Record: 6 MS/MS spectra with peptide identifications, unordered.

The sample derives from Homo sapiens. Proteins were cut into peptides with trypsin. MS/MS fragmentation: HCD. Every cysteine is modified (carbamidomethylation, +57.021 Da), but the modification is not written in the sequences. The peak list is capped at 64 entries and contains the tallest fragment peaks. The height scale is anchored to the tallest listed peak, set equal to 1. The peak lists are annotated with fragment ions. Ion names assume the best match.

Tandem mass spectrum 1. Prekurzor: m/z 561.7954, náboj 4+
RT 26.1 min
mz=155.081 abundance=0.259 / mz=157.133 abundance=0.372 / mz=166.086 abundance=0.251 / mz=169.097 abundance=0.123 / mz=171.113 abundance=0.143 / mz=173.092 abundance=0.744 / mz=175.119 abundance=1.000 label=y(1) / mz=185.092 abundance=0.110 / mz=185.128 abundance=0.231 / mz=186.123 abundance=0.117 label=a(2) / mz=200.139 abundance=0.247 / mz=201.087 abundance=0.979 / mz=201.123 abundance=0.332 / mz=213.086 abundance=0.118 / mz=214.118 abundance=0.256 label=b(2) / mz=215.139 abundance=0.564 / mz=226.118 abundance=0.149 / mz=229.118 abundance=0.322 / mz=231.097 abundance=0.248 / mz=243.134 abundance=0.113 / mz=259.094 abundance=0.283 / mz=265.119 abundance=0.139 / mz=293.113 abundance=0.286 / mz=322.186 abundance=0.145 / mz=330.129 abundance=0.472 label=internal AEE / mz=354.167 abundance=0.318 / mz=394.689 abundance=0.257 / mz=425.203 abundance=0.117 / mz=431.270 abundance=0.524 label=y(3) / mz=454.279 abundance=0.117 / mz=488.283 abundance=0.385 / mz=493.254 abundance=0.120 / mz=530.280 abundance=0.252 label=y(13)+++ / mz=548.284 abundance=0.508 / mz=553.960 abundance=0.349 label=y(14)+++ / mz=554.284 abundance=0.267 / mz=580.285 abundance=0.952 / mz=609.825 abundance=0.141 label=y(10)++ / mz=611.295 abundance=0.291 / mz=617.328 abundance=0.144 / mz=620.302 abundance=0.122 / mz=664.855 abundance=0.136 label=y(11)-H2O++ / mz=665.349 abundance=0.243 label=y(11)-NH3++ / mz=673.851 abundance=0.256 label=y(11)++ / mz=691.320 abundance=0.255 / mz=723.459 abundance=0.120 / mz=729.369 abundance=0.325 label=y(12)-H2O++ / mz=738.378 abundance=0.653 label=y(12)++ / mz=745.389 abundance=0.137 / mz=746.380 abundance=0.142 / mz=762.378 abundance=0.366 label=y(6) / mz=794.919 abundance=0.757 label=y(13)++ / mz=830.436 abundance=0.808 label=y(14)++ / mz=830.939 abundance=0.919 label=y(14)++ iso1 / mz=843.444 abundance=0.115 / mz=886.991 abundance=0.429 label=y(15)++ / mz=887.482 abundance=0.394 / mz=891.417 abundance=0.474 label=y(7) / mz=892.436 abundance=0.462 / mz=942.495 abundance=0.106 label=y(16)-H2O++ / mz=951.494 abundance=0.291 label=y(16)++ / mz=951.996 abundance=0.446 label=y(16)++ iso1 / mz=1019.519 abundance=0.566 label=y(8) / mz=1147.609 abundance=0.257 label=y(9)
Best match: [Carbamyl]-VAEELALEQAKKESEDQKR [0.90]

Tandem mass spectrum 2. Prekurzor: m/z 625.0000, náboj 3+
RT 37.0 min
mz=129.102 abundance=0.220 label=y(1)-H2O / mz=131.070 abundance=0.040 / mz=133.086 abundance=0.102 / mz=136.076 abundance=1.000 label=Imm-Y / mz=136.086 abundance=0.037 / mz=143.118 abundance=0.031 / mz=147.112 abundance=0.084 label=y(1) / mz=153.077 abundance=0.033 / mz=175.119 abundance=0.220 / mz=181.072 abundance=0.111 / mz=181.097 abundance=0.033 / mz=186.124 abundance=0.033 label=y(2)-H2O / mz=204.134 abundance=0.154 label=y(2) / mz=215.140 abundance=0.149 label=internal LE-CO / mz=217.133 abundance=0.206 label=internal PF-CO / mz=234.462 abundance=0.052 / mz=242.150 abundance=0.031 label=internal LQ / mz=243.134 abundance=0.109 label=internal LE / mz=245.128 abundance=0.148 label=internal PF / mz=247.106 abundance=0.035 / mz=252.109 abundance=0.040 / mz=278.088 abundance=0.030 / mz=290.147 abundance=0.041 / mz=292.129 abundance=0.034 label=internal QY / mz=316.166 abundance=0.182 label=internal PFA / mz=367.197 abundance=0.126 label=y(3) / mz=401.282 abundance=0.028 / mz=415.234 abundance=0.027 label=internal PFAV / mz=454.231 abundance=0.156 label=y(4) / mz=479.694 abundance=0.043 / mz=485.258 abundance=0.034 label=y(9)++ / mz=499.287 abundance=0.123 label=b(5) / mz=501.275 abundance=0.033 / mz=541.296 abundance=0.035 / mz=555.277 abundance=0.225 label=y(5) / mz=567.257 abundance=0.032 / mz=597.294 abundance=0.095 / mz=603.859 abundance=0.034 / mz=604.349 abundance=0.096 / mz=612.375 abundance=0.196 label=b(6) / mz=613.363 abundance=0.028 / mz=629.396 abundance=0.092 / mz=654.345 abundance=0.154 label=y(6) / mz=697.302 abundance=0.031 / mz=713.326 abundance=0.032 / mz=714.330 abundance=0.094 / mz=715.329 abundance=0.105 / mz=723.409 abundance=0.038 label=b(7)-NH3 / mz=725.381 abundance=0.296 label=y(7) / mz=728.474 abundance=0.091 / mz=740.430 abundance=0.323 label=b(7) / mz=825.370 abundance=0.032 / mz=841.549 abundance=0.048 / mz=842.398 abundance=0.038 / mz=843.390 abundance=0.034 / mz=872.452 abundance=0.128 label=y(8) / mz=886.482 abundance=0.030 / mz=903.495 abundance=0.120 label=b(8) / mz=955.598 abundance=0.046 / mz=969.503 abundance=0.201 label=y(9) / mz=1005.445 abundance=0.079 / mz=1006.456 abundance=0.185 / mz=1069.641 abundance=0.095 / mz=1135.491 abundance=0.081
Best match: KALEGLQYPFAVTSYGK at M+1 [0.90]

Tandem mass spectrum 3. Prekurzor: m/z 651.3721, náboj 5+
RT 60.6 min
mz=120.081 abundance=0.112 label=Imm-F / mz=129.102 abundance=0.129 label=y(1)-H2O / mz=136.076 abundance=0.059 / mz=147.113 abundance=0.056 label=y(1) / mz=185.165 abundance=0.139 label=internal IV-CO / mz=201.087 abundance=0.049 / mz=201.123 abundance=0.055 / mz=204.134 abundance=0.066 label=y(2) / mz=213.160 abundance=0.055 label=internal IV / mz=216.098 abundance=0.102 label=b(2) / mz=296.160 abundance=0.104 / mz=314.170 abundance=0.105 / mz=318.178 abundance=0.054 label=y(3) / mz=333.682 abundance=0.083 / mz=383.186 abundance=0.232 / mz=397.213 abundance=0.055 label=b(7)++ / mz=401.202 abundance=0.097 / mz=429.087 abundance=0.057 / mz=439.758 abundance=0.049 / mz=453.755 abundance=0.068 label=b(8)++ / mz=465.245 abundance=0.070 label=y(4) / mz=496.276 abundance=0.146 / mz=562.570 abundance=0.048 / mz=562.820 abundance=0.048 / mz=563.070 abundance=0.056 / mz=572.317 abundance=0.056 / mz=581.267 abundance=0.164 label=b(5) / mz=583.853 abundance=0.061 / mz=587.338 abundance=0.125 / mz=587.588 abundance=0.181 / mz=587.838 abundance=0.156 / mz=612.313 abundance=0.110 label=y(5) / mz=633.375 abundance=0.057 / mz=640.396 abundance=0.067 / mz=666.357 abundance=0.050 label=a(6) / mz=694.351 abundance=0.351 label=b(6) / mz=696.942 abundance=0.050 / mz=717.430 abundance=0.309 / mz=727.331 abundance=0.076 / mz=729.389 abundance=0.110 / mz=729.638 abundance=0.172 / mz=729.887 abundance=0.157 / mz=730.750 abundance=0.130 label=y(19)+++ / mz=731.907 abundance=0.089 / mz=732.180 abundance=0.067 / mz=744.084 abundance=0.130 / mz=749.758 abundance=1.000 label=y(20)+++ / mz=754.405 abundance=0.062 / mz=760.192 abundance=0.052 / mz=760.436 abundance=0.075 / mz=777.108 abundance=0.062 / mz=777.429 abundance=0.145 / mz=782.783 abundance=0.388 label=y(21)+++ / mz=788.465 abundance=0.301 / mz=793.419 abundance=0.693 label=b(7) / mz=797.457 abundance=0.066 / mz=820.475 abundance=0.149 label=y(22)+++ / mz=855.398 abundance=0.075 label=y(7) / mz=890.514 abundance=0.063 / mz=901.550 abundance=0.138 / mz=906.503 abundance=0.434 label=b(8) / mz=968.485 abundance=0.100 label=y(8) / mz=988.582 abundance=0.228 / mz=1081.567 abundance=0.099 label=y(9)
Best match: SQIHDIVLVGGSTRIPKIQKLLQDFFNGK at M+1 [0.90]

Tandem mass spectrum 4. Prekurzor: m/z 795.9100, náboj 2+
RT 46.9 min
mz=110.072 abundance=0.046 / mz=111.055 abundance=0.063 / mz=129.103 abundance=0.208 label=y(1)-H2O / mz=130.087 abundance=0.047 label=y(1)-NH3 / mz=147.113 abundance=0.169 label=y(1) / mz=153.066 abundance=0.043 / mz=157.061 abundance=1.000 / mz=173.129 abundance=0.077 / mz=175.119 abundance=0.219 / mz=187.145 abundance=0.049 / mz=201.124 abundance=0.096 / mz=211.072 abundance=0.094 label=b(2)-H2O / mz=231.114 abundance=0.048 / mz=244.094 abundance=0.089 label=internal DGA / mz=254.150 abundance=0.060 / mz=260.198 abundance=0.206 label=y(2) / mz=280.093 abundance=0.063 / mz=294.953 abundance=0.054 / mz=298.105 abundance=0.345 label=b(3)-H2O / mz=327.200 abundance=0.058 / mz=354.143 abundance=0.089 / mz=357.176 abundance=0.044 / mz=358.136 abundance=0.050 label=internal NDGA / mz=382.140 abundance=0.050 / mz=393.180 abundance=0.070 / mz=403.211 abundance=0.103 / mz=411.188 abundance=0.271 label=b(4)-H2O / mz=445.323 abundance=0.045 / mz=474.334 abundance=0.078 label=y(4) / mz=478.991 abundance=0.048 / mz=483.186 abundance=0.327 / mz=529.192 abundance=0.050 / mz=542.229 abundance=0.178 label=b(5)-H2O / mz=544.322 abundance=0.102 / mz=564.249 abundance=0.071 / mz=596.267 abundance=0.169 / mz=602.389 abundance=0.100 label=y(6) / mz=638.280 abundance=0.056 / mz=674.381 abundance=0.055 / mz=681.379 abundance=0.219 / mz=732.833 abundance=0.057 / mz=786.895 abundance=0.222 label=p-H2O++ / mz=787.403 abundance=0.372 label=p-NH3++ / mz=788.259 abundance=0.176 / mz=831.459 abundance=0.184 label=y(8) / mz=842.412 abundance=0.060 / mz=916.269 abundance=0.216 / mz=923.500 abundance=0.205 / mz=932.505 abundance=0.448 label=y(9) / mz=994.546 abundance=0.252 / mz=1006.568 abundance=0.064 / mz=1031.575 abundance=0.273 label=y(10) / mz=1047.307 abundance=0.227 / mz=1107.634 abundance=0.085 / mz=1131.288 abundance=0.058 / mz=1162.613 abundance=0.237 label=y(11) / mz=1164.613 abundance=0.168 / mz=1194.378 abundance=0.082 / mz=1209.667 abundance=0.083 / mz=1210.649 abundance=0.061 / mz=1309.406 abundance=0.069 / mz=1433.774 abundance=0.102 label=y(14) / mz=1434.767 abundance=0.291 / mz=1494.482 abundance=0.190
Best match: [Acetyl]-DASLMVTNDGATILK [0.99]

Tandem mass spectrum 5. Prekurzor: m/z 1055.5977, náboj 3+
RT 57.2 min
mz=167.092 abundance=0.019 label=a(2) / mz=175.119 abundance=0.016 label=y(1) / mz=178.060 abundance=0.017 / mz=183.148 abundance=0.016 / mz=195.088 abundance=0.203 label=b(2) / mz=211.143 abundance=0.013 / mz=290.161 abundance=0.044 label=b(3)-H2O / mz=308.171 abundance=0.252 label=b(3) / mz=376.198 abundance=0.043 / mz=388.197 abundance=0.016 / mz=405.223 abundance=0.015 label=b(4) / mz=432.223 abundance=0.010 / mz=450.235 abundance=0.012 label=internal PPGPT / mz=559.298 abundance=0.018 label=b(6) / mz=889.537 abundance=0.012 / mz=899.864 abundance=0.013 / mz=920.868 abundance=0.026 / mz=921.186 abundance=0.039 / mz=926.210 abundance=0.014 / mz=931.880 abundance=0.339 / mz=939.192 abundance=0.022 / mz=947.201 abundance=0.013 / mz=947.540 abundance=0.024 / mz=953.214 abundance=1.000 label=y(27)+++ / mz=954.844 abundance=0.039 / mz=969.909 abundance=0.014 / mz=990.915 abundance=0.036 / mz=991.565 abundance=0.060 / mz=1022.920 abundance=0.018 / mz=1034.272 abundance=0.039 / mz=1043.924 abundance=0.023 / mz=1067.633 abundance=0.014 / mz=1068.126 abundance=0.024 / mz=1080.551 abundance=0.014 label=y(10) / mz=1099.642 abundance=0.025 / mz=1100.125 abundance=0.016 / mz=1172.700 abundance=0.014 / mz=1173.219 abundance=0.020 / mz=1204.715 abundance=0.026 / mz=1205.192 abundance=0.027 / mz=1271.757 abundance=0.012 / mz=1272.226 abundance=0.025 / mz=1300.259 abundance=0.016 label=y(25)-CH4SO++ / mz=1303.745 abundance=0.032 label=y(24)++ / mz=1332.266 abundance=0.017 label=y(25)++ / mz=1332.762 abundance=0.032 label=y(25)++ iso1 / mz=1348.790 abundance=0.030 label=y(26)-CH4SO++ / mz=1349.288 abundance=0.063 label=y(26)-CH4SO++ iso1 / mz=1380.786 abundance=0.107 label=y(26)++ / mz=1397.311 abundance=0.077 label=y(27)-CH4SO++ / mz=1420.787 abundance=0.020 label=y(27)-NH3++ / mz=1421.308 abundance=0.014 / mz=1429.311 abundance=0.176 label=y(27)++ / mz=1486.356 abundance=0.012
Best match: GHLPPGPTPLPLLGNLLQLRPGALYSGLM[Oxidation]R [0.90]

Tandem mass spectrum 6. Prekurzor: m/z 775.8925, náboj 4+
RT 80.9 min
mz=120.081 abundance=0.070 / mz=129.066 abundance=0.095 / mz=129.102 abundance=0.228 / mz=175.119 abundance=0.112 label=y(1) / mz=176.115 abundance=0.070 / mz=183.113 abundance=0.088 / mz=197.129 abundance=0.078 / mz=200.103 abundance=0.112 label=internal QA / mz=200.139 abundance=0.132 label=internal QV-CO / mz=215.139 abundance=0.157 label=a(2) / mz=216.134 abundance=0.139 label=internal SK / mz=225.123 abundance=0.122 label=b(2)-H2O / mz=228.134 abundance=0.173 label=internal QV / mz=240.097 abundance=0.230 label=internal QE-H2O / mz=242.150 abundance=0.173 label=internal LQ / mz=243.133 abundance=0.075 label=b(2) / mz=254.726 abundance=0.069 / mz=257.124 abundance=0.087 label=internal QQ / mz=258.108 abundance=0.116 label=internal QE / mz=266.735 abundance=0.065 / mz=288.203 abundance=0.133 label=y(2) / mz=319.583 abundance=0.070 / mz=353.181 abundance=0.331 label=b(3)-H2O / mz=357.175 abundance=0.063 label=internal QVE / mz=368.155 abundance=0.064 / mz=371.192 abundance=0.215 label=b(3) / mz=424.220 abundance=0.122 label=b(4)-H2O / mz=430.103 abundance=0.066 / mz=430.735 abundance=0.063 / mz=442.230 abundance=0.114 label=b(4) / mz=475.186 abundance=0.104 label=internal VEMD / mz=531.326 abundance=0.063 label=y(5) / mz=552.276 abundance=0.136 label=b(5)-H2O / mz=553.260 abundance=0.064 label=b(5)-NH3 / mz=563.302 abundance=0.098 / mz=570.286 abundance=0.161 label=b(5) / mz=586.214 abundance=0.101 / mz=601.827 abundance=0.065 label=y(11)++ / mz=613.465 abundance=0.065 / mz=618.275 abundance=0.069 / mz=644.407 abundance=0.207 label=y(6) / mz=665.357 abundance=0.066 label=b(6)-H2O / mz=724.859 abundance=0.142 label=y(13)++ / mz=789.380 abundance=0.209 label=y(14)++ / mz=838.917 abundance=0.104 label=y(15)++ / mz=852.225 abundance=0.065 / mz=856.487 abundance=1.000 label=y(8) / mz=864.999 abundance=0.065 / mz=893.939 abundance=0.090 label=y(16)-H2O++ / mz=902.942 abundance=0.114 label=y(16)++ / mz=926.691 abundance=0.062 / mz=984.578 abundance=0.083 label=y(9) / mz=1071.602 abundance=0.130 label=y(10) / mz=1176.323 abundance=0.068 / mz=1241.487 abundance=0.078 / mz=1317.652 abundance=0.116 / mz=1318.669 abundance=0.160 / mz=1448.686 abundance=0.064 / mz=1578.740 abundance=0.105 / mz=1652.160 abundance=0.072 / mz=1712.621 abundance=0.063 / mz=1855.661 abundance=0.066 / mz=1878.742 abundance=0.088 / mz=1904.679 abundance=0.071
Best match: ELQAQLQEQQVQVEMDMSKPDLTAALR at M+1 [0.90]